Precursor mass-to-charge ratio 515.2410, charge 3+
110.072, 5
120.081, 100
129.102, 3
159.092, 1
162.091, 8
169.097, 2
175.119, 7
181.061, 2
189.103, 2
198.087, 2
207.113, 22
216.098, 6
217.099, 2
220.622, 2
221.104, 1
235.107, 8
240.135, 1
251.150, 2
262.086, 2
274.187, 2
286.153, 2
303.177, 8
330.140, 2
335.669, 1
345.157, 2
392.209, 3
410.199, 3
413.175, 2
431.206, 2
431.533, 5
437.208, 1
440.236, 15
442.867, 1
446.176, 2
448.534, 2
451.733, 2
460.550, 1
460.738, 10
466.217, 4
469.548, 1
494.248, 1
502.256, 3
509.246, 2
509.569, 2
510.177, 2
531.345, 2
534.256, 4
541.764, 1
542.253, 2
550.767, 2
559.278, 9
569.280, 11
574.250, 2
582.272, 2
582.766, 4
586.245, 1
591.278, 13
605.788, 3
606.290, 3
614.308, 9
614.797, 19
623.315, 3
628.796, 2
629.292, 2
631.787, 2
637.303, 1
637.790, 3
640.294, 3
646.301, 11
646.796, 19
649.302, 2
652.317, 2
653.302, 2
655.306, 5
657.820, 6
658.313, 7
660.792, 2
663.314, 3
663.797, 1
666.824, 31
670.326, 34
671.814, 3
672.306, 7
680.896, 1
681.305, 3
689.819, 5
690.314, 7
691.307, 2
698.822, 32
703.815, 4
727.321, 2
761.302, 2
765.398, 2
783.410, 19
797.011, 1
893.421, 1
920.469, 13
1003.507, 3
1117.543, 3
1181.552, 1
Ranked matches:
* FSQNM(ox)HLTEHQR 0.99
Molecular formula: C64H98N22O21S
Explained intensity: 75%
Backbone bonds with an ion: 11 of 11
Measured neutral mass: 1542.701 Da
Matched peaks:
- 110.072: imm(H)
- 120.081: imm(F)
- 175.119: y1
- 198.087: int(SQ-18)
- 207.113: a2
- 216.098: int(SQ)
- 217.099: b2-18
- 220.622: y3^2+
- 235.107: b2
- 251.150: int(HL)
- 262.086: int(NM(ox))
- 286.153: y2-17
- 303.177: y2
- 330.140: int(SQN)
- 335.669: y5^2+
- 345.157: b3-18
- 392.209: y6^2+
- 437.208: y10^3+
- 440.236: y3
- 451.733: y7-18^2+
- 460.738: y7^2+
- 466.217: y11^3+
- 502.256: y8-64^2+
- 509.569: p-17^3+
- 534.256: y8^2+
- 559.278: y9-64^2+
- 569.280: y4
- 582.272: y9-18^2+
- 582.766: y9-17^2+
- 591.278: y9^2+
- 646.301: y10-18^2+
- 646.796: y10-17^2+
- 652.317: y5-18
- 653.302: y5-17
- 655.306: y10^2+
- 666.824: y11-64^2+
- 670.326: y5
- 689.819: y11-18^2+
- 690.314: y11-17^2+
- 698.822: y11^2+
- 761.302: b6
- 765.398: y6-18
- 783.410: y6
- 920.469: y7
- 1003.507: y8-64
- 1117.543: y9-64
- 1181.552: y9

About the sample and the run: Species sampled: Homo sapiens. Fragmentation by HCD.